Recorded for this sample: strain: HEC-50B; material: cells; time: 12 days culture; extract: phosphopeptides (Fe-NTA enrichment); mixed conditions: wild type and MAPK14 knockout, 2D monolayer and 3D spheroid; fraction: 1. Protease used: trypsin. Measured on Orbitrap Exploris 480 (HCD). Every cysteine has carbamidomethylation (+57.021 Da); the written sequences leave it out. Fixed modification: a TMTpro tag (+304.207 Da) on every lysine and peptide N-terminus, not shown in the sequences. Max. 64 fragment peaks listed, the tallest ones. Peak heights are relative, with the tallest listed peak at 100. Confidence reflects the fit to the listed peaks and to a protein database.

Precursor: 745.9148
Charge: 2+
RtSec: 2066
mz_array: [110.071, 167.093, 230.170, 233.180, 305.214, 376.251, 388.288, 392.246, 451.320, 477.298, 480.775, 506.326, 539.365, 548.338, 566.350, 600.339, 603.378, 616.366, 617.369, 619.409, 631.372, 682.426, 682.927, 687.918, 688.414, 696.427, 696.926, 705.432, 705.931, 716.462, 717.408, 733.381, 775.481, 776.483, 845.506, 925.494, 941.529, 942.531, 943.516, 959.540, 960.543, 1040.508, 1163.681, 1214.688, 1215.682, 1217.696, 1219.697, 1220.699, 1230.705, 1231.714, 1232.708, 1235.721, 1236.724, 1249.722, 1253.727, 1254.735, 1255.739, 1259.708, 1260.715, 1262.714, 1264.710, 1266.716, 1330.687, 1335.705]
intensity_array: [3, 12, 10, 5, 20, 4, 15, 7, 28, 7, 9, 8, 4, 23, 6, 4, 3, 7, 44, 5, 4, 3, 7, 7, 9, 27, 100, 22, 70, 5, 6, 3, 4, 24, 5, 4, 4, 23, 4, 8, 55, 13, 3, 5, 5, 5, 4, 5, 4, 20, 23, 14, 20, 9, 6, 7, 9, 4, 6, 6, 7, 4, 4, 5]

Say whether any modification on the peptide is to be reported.
Yes, the following: phosphorylation on S3.

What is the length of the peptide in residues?
It has 7 residues.

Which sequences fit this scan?
SRS[Phospho]PLDK
Match probability: 0.99

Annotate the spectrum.
305.214: whole tag | 392.246: b(1) | 451.320: y(1) | 548.338: y(2)-H2O | 566.350: y(2) | 617.369: b(3)-H3PO4 | 696.926: parent-H3PO4 2+ | 776.483: y(4) | 845.506: y(5)-H3PO4 | 942.531: b(6)-H3PO4 | 1040.508: b(6)

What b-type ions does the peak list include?
b1 and b6.

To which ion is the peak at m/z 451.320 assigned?
m/z 451.320 = y(1); the last residue (K), charge 1+.